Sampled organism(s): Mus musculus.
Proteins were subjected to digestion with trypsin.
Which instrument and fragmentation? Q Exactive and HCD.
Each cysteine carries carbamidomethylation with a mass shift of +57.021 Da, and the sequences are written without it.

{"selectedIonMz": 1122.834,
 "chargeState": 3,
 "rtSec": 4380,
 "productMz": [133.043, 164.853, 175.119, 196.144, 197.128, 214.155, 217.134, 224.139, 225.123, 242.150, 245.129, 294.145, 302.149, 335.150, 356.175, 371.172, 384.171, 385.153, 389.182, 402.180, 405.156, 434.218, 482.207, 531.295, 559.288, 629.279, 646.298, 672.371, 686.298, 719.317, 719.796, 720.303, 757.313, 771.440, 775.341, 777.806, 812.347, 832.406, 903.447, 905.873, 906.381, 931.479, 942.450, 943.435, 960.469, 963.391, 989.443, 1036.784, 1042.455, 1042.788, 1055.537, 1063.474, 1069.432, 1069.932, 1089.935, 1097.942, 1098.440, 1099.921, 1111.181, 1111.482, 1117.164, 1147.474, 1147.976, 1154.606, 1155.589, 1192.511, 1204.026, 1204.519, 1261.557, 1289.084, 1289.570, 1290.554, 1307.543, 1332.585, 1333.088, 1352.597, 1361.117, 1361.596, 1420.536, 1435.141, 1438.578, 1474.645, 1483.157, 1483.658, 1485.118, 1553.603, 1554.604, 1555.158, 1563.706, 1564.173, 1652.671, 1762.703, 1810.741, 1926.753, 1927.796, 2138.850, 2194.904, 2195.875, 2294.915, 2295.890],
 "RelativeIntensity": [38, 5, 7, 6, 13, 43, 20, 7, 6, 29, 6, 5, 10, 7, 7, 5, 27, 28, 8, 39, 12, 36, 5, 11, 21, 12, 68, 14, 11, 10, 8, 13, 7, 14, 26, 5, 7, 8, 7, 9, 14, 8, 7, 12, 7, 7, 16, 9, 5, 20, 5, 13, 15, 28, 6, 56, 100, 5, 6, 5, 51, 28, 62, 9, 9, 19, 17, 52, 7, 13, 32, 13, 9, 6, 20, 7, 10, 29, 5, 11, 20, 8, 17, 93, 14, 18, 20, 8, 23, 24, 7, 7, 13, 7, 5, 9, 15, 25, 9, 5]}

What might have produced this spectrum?
1) QICPFGSGIIVGPDDSAVDMDECKEPDVCR 99%

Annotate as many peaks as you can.
1098.440 = y19²⁺ M+1; 646.298 = b5; 1147.976 = y20²⁺ M+1; 1097.942 = y19²⁺; 1117.164 = p-NH3³⁺; 214.155 = a2; 402.180 = b3; 133.043 = Imm-C(cam); 434.218 = y3; 242.150 = b2; 1147.474 = y20²⁺; 385.153 = b3-NH3; 1069.932 = y18²⁺ M+1; 384.171 = b3-H2O; 775.341 = y6; 559.288 = PFGSGI internal; 1438.578 = y11; 1554.604 = y12 M+1; 217.134 = PF-CO internal; 1192.511 = y9; 1553.603 = y12; 1483.157 = y27²⁺; 1204.026 = y21²⁺; 2194.904 = y19; 1069.432 = y18²⁺; 906.381 = y15²⁺ M+1; 720.303 = y11²⁺ M+1; 1289.084 = y23²⁺; 1063.474 = y8; 1810.741 = y15; 629.279 = b5-NH3; 943.435 = b9-NH3; 686.298 = b6-NH3; 302.149 = PFG internal; 1361.117 = b25²⁺; 1154.606 = b11-H2O; 1307.543 = y10; 905.873 = y15²⁺; 1155.589 = b11-NH3; 389.182 = PFGS internal; 719.796 = y11²⁺; 1474.645 = y27-NH3²⁺; 224.139 = b2-H2O; 1352.597 = b25-NH3²⁺; 335.150 = y2; 960.469 = b9; 963.391 = y16²⁺; 1652.671 = y13; 903.447 = y7; 175.119 = y1; 942.450 = b9-H2O; 1332.585 = y24²⁺; 225.123 = b2-NH3; 245.129 = PF internal; 1055.537 = b10-H2O; 482.207 = b4-NH3; 1042.455 = y28³⁺